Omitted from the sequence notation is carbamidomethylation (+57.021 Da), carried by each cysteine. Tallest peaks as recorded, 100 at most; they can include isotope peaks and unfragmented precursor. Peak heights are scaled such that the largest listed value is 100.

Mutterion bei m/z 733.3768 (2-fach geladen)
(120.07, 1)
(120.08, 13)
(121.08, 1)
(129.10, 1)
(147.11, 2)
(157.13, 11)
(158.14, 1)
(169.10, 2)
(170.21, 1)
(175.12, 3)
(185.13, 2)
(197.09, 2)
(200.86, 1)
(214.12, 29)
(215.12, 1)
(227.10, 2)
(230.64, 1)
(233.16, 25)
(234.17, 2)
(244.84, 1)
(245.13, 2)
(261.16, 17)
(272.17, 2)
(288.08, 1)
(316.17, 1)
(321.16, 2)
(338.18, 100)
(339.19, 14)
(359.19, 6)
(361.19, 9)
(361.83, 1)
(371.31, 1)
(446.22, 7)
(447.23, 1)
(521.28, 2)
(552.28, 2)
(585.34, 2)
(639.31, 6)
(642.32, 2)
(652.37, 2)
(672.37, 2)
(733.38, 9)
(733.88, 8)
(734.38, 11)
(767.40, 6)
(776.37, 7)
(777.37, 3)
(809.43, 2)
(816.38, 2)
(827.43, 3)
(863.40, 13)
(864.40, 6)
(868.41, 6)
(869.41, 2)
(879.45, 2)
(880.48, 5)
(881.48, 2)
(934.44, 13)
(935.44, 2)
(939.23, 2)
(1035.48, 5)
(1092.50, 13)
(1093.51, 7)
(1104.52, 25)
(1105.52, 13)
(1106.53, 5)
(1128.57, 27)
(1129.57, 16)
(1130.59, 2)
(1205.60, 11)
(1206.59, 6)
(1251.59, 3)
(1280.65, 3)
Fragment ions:
175.12,y1 +R
338.18,y2 +Y
552.28,y4 +VD
639.31,y5 +S
776.37,y6 +H
863.40,y7 +S
934.44,y8 +A
1035.48,y9 +T
1092.50,y10 +G
261.16,b2 +FI
827.43,b8
1128.57,b11 +SVD
321.16,y2-NH3
585.34,b6-H2O
672.37,b7-H2O
809.43,b8-H2O
233.16,a2
733.38,precursor++
120.08,Imm-F
121.08,Imm-F isotope
234.17,a2 isotope
339.19,y2 isotope
733.88,precursor++ isotope
734.38,precursor++ 2nd isotope
777.37,y6 isotope
864.40,y7 isotope
935.44,y8 isotope
1093.51,y10 isotope
1129.57,b11 isotope
Best hit: FILGTASHSVDYR
Certainty: high, 99%
PTMs: none; Monoisotopic mass: 1464.7361 Da; Mass error: +2.0 ppm; Explained intensity: 63%; Bond coverage: 10 of 12; From protein: FAD-dependent oxidoreductase domain-containing protein 2 (FOXRED2, Q8IWF2); Location: 380-392; Taxon: Homo sapiens; Residues whose order the peaks leave open: F1-I2, V10-D11

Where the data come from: The sample under study is from Homo sapiens. For these spectra the fragmentation method was HCD.